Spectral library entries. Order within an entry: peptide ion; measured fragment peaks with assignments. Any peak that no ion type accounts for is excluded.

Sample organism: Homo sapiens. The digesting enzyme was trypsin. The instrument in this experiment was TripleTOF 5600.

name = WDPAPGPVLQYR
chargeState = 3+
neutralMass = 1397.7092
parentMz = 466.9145
Mass|INTENSITY|annotation
86.09|316|L/I immonium
175.12|421|y1
290.17|227|y4 2+
338.18|288|y2
381.15|357|b3-H2O
388.23|253|y6 2+
465.26|382|y8 2+
549.32|278|y10 2+
579.32|1000|y4
624.28|734|b6
775.44|253|y6
832.48|316|y7
END
Certainty: highly likely